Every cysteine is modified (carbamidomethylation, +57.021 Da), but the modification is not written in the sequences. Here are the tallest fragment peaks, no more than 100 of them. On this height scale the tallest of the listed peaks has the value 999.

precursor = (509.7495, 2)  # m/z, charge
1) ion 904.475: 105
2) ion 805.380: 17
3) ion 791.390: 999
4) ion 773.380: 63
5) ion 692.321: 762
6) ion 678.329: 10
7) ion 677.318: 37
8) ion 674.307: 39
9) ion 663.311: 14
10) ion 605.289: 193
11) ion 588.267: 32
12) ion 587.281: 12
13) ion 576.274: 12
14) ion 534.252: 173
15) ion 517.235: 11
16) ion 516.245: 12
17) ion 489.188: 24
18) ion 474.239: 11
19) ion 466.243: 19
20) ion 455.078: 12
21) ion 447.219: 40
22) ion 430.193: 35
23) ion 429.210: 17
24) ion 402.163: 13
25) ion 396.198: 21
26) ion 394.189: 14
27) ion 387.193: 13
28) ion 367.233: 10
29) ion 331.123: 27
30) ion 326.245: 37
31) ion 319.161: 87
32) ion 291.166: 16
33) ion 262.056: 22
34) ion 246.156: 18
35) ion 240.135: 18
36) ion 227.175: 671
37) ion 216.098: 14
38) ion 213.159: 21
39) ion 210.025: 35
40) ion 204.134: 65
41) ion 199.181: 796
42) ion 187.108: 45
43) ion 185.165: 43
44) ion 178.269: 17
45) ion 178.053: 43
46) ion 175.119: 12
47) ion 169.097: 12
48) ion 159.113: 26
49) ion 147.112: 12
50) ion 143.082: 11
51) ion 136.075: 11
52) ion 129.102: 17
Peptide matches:
#1 GTSEAAGAQAR: 0.55
Measured neutral mass: 1017.484 Da
Annotation: 175.119 -> y1; 246.156 -> y2; 773.380 -> y8; 387.193 -> y8++; 517.235 -> b6

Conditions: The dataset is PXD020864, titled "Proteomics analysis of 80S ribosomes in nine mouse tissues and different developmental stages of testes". The sample derives from Mus musculus. Sample conditions: material: testis; time: adult; extract: 80S ribosome (monosome) proteins. The enzyme used for digestion was trypsin. Mass spectrometer: Orbitrap Fusion Lumos. Fragmentation method: HCD.